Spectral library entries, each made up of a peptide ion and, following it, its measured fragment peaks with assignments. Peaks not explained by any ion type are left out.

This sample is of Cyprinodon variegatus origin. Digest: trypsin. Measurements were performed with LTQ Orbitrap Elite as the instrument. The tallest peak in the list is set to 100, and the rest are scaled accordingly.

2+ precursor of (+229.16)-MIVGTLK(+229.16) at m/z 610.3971
230.17	100	whole tag
258.15	2	VGT internal
333.22	20	a1
361.21	49	b1
376.28	25	y1
446.30	11	a2
474.29	31	b2
489.36	10	y2
545.37	4	a3
573.36	14	b3
590.41	5	y3
630.39	12	b4
647.43	25	y4
731.43	12	b5
746.50	20	y5
859.58	8	y6
1219.78	38	prec
Conf.: confident

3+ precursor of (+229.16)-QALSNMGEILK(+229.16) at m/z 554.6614
102.05	5	immonium E
104.05	19	immonium M
230.17	100	whole tag
358.23	13	b1
376.28	71	y1
429.27	40	b2
489.36	81	y2
514.36	8	a3
542.35	22	b3
602.44	17	y3
611.37	11	b4-H2O
629.38	25	b4
715.43	11	a5
743.43	66	b5
931.49	16	b7
1060.53	23	b8
Conf.: confident

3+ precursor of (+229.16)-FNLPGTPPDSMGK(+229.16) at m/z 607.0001
120.08	13	immonium F
230.17	78	whole tag
376.28	45	y1
377.24	46	b1
433.30	58	y2
491.28	100	b2
576.37	39	a3
604.37	58	b3
758.44	32	b5
766.40	50	y5
863.45	58	y6
Conf.: confident